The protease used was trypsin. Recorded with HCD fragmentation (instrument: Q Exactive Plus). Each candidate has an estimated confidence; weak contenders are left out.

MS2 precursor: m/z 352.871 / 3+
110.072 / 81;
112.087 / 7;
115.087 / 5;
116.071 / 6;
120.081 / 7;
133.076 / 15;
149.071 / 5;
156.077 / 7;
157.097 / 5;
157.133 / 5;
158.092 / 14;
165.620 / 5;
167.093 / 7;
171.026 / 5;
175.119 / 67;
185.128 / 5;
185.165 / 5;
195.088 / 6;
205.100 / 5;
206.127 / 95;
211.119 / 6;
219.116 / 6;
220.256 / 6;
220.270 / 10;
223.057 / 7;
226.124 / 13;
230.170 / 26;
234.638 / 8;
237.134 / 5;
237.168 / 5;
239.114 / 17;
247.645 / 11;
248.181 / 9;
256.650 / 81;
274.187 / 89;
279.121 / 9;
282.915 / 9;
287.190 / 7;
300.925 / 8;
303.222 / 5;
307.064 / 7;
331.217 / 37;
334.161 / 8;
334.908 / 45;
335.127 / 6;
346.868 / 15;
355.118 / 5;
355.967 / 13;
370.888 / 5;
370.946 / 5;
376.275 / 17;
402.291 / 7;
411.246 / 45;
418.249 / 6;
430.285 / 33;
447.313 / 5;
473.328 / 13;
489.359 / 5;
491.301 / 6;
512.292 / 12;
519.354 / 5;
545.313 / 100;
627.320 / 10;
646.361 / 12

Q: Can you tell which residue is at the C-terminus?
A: Arginine, symbol R.

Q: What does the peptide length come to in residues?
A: Number of residues: 7.

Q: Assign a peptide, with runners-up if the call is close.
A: [TMT6plex]-TVDTHVR
Assignment confidence: confident, 99%

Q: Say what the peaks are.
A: b3 = 545.31, y3²⁺ = 206.13, y2 = 274.19, imm H = 110.07, y4²⁺ = 256.65, y1 = 175.12, y3 = 411.25, b1 = 331.22, b2 = 430.29, cleaved tag = 230.17, internal TH = 239.11, precursor-H2O³⁺ = 346.87, y1-NH3 = 158.09, y4 = 512.29, b4 = 646.36, y4-H2O²⁺ = 247.65, y5 = 627.32, a2 = 402.29, imm R-NH3 = 112.09, internal TH-CO = 211.12, a1 = 303.22, internal HV = 237.13

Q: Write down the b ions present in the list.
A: b1, b2, b3 and b4.

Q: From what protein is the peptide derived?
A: Phosphate regulon transcriptional regulatory protein PhoB (DQK91_12495, A0A6P1ZEA4), residues 196 to 202.

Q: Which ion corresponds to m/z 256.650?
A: Peak m/z 256.650 -> y4²⁺: the last 4 residues (THVR), charge 2+.